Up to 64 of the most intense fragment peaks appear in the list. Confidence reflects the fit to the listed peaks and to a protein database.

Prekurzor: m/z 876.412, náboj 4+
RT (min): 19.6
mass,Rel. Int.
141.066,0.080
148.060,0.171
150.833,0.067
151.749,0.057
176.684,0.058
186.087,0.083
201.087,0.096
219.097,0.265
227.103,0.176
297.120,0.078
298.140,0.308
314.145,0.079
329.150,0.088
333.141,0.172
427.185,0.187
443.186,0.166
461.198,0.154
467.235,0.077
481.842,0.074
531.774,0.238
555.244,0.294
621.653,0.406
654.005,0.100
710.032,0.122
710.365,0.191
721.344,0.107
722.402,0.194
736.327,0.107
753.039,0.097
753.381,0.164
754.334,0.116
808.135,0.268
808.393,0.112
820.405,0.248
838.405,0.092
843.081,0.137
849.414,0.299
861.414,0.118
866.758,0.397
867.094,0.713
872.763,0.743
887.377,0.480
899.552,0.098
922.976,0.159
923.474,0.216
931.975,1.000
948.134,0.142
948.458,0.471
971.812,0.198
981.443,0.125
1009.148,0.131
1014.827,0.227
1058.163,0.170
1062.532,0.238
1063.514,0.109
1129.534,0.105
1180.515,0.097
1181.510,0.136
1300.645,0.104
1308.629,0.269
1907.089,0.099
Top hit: RPENPKPQDGKETKAADPPAENSSAPEAEQGGAE
Chance of being right: 0.90
Theoretical neutral mass: 3501.6244 Da
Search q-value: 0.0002
Source protein: Y-box-binding protein 1 (YBX1, P67809)
Protein positions: 291-324
Measured neutral mass: 3501.619 Da
Order taken from the database: R1-K6, P7-D9, G10-D17, P19-A20, N22-A25, P26-E27
Ions assigned:
148.06	y(1)
219.10	y(2)
333.14	y(4)
461.20	y(5)
887.38	y(9)
722.40	b(6)
1062.53	b(9)
531.77	b(9)++
931.98	b(17)++
621.65	b(17)+++
654.01	b(18)+++
710.03	b(20)+++
753.04	b(21)+++
1308.63	b(25)++
872.76	b(25)+++
948.13	b(27)+++
971.81	b(28)+++
1014.83	b(29)+++
201.09	y(2)-H2O
443.19	y(5)-H2O
922.98	b(17)-H2O++
923.47	b(17)-NH3++
186.09	internal QG
227.10	internal PE
298.14	internal PAE
314.15	internal QGGA
427.19	internal PEAE
555.24	internal PEAEQ
710.37	b(20)+++ iso1

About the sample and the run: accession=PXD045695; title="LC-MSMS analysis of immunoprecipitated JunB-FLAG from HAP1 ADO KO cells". Sample species: Homo sapiens. Flag-Trap immunoprecipitation of JUNB-FLAG, on-bead reduction (DTT), alkylation (chloroacetamide), overnight Arg-C digestion, C18 desalting; nanoLC (Ultimate 3000, EASY-spray) coupled to Orbitrap Eclipse, label-free DDA. The sample: strain: HAP1; material: cells; genotype: ADO knockout, transfected with JUNB-FLAG plasmid; health: chronic myelogenous leukemia derived cell line; treatment: non-targeting control siRNA; dose: 25 nM siRNA; medium: IMDM; extract: JUNB-FLAG immunoprecipitation (Flag-Trap), Arg-C digest. Fragment spectra were generated by HCD and measured on Orbitrap Eclipse.